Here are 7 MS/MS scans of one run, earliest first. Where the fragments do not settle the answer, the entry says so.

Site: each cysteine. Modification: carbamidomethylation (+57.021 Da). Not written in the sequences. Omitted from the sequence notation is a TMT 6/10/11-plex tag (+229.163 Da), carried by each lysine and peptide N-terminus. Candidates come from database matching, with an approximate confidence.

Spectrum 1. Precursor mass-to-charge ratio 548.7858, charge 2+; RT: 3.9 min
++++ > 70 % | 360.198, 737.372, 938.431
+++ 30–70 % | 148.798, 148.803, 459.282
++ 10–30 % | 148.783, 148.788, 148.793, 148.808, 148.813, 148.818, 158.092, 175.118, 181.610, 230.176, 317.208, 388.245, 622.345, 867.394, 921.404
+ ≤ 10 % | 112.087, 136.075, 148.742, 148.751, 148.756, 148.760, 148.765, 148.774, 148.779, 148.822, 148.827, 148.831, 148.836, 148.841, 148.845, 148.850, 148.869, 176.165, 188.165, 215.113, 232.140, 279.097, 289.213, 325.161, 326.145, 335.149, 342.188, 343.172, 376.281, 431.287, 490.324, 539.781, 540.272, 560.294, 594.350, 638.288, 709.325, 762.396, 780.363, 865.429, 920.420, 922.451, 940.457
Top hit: SAAYDQGR
Estimated confidence: firm, 99%
Molecular formula: C43[13C]4H74N13[15N]O16; Backbone bonds with an ion: 7 of 7; Observed mass: 1095.557 Da
Ions assigned:
112.087 → imm R-NH3
136.075 → imm Y
158.092 → y1-NH3
175.118 → y1
215.113 → y2-NH3
232.140 → y2
279.097 → int(YD)
289.213 → a1
317.208 → b1
342.188 → y3-H2O
343.172 → y3-NH3
360.198 → y3
388.245 → b2
431.287 → a3
459.282 → b3
539.781 → p-H2O++
540.272 → p-NH3++
594.350 → a4
622.345 → b4
638.288 → y5
709.325 → y6
737.372 → b5
780.363 → y7
865.429 → b6
922.451 → b7

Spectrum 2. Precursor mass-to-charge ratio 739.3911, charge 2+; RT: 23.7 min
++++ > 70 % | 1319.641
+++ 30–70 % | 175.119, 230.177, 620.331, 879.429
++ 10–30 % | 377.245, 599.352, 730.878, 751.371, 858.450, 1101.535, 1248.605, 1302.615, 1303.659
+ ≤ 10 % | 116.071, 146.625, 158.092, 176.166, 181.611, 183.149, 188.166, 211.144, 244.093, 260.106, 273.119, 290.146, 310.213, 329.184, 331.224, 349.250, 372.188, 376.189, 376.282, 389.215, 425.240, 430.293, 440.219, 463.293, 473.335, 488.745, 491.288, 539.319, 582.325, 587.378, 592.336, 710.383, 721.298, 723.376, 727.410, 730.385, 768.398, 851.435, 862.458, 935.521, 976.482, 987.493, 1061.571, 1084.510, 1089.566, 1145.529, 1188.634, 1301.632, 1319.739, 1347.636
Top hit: FNEMQPIVDR
Estimated confidence: firm, 99%
Molecular formula: C62[13C]4H105N16[15N]O19S; Backbone bonds with an ion: 9 of 9; Observed mass: 1476.768 Da
Ions assigned:
158.092 → y1-NH3
175.119 → y1
183.149 → int(PI-CO)
211.144 → int(PI)
244.093 → int(NE)
260.106 → int(MQ)
273.119 → y2-NH3
290.146 → y2
310.213 → int(PIV)
349.250 → a1
372.188 → y3-NH3
377.245 → b1
389.215 → y3
425.240 → int(PIVD)
463.293 → a2
491.288 → b2
582.325 → y5-NH3
592.336 → a3
599.352 → y5
620.331 → b3
710.383 → y6-NH3
723.376 → a4
727.410 → y6
730.385 → p-H2O++
730.878 → p-NH3++
751.371 → b4
851.435 → a5
858.450 → y7
879.429 → b5
976.482 → b6
987.493 → y8
1061.571 → a7
1084.510 → y9-NH3
1089.566 → b7
1101.535 → y9
1188.634 → b8
1303.659 → b9

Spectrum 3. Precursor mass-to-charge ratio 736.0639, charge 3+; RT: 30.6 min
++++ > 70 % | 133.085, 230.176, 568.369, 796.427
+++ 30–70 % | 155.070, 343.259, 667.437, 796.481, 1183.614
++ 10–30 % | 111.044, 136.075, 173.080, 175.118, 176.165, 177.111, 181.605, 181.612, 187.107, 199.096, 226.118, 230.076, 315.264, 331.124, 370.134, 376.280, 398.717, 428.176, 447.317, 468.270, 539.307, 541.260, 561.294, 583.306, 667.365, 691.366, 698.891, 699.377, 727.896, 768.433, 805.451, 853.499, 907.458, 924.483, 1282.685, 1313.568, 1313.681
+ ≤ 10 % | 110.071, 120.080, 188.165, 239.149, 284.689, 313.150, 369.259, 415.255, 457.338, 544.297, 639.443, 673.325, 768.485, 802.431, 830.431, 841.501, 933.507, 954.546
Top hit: LPQVEGTGGDVQPSQD(-h2o)LVR
Estimated confidence: speculative, 30%
Not ruled out: LPQVEGTGGDVQPS(-h2o)QDLVR - speculative, 25%; other - tentative, 45%
Observed mass: 2205.170 Da
Ions assigned for the first candidate:
175.118 → y1
230.076 → int(GGD)
313.150 → int(QPS)
315.264 → a1
331.124 → int(TGGD)
343.259 → b1
369.259 → y3-H2O
398.717 → y7++
561.294 → y10-NH3++
568.369 → b3
639.443 → a4
667.437 → b4
699.377 → y6
768.485 → a5
796.427 → y7
796.481 → b5
853.499 → b6
907.458 → y8-NH3
924.483 → y8
954.546 → b7
1183.614 → b10
1282.685 → b11

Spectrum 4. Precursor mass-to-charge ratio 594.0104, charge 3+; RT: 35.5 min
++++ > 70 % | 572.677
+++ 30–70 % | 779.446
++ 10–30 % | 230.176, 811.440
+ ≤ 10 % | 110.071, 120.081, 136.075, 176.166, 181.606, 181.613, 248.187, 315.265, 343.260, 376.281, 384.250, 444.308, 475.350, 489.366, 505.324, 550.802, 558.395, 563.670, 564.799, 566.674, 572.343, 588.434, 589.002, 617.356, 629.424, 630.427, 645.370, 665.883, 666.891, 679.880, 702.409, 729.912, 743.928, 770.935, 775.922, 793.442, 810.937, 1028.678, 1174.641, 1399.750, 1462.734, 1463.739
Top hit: M(ox)APPQISAEVLK and a sodium ion in place of a proton (+21.982 Da), position not fixed by the fragments
Estimated confidence: tentative, 40%
Not ruled out: other - tentative, 60%
Observed mass: 1779.009 Da
Ions assigned:
376.281 → y1
384.250 → b2-CH4SO
489.366 → y2
572.677 → p-CH4SO+++
588.434 → y3
666.891 → y10++
702.409 → y11++

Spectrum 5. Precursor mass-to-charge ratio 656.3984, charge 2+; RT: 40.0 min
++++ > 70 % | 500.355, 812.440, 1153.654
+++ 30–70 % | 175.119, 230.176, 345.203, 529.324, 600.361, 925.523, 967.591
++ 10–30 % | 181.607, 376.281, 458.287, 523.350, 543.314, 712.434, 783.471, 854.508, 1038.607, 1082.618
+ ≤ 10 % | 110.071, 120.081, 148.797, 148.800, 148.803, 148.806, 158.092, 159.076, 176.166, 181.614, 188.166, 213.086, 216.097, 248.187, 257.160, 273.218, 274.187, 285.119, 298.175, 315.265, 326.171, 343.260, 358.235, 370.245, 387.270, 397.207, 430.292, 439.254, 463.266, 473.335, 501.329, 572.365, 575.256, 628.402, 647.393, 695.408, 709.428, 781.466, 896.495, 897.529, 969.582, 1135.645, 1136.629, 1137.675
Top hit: DLAAPDIIVR
Estimated confidence: firm, 99%
Molecular formula: C56[13C]4H103N14[15N]O17; Backbone bonds with an ion: 8 of 9; Observed mass: 1310.782 Da
Ions assigned:
158.092 → y1-NH3
175.119 → y1
213.086 → int(PD)
257.160 → y2-NH3
274.187 → y2
326.171 → int(PDI)
345.203 → b1
370.245 → y3-NH3
387.270 → y3
397.207 → int(APDI)
430.292 → a2
439.254 → int(PDII)
458.287 → b2
500.355 → y4
501.329 → a3
529.324 → b3
572.365 → a4
600.361 → b4
647.393 → p-H2O++
695.408 → y6-NH3
712.434 → y6
783.471 → y7
812.440 → b6
854.508 → y8
897.529 → a7
925.523 → b7
967.591 → y9
1038.607 → b8
1137.675 → b9

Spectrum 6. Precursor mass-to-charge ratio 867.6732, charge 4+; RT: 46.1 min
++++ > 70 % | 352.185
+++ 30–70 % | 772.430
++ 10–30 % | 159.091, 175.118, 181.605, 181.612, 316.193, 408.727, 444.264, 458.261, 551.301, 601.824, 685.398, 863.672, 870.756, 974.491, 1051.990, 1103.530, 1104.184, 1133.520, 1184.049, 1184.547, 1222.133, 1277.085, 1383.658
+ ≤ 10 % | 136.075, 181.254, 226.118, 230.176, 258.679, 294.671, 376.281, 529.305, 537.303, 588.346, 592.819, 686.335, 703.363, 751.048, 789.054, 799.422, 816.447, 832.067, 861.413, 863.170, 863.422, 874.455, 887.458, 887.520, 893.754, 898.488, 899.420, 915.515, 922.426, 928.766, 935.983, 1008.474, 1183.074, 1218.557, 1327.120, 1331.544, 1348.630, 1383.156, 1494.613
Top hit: SRDDIVWTYSGVRPLCDDESDSPQAITR
Estimated confidence: firm, 99%
Molecular formula: C144[13C]4H232N41[15N]O52S; Backbone bonds with an ion: 16 of 27; Observed mass: 3466.664 Da
Ions assigned:
136.075 → imm Y
159.091 → imm W
175.118 → y1
226.118 → int(PQ)
294.671 → b3++
352.185 → b4++
408.727 → b5++
458.261 → b6++
551.301 → b7++
588.346 → y5
592.819 → b8-H2O++
601.824 → b8++
685.398 → y6
686.335 → b4-NH3
703.363 → b4
772.430 → y7
789.054 → b18+++
799.422 → b5-NH3
816.447 → b5
832.067 → b19+++
863.170 → p-H2O++++
863.422 → p-NH3++++
863.672 → p-NH3++++ 13C
874.455 → b13-NH3++
887.458 → y8
887.520 → a6
898.488 → b6-NH3
899.420 → b21+++
915.515 → b6
974.491 → y9
1008.474 → y18++
1051.990 → y19++
1103.530 → y10
1133.520 → y20++
1183.074 → b18++
1184.049 → y21++
1184.547 → y21++ 13C
1218.557 → y11
1277.085 → y22++
1348.630 → b21++
1383.156 → y24++
1383.658 → y24++ 13C

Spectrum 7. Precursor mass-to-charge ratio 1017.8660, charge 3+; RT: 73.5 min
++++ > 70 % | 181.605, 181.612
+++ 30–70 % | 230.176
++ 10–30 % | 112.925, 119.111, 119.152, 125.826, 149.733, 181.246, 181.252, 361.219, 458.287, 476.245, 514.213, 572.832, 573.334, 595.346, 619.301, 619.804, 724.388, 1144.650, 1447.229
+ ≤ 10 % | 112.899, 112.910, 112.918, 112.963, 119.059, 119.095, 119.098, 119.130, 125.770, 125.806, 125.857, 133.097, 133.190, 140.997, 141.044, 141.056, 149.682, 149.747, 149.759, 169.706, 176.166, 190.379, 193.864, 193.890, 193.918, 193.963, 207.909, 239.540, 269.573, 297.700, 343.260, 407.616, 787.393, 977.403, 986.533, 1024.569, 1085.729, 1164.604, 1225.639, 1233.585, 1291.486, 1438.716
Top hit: LDHEPSAEEIAEQLDKPVDDVSR picked at isotope +1
Estimated confidence: fair, 75%
Not ruled out: LDHEPSAEEIAEQ(deam)LDKPVDDVSR - speculative, 15%
Observed mass: 3050.576 Da (M+1 peak)
Ions assigned for the first candidate:
343.260 → b1
361.219 → y3
458.287 → b2
476.245 → y4
572.832 → y8++
573.334 → y8++ 13C
595.346 → b3
619.301 → b9++
619.804 → b9++ 13C
724.388 → b4
787.393 → y7
1144.650 → y8
1438.716 → b22++

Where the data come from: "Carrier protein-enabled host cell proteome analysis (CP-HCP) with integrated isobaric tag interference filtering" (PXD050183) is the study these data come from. Organism: Escherichia coli. Conditions of this sample: strain: DH5-alpha; material: cell lysate digest; medium: LB broth. The peptides come from proteins digested with trypsin. For these measurements the instrument was Orbitrap Fusion and fragmentation was done by HCD.